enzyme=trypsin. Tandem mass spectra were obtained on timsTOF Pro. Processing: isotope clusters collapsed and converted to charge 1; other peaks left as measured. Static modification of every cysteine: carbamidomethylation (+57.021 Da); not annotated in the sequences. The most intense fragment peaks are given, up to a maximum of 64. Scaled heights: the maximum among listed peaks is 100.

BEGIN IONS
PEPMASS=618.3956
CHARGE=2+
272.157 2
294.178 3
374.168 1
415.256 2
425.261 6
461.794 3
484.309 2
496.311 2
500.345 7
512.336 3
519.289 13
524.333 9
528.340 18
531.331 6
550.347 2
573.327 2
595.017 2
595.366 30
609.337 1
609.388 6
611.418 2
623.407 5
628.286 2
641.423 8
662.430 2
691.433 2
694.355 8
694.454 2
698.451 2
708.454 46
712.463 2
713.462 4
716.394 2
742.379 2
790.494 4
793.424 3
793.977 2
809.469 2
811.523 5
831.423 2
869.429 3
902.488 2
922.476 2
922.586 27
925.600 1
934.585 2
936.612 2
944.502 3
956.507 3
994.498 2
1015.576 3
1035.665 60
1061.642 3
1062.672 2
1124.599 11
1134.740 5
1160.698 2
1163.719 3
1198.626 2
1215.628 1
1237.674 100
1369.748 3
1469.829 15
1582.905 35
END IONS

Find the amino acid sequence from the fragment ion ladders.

The precursor at m/z 618.3956 with charge 2+ has a neutral mass of 1234.777 Da.

We read the y series from the C-terminus, starting from water plus a proton (19.018):
y ion 425.261: +406.243 = a gap that this step does not resolve
y ion 524.333: +99.072 = V
y ion 595.366: +71.033 = A
y ion 708.454: +113.088 = L/I
y ion 922.586: +214.132 = possibly L/I + T
y ion 1035.665: +113.079 = L/I
y ion 1134.740: +99.075 = V
Spacing between the final y ion and MH+: 101.04 = T

The b ladder begins at 1.007 (a proton) and is read from the N-terminus:
b ion 528.340: +527.333 = a gap that this step does not resolve
b ion 641.423: +113.083 = L/I
b ion 712.463: +71.040 = A
b ion 811.523: +99.060 = V
The gap from the last b ion to the whole peptide (MH+, less water) is 406.25, which corresponds to a gap that this step does not resolve

Partial sequence: TVL[214.132]LAV[406.243]. Read L as L or I.

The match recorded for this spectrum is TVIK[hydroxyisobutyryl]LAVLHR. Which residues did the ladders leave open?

214.132: K[hydroxyisobutyryl], 214.132 by calculation
406.243: LHR, 406.244 by calculation
Calculated mass 1234.776 Da; observed 1234.777 Da.

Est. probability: 0.90
Matched peaks: 425.261 y3, 461.794 y7++, 500.345 a4, 524.333 y4, 528.340 b4, 531.331 b9++, 595.366 y5, 609.388 prec-H2O++, 623.407 b5-H2O, 641.423 b5, 691.433 y6-NH3, 694.454 b6-H2O, 708.454 y6, 712.463 b6, 811.523 b7, 922.586 y7, 1035.665 y8, 1134.740 y9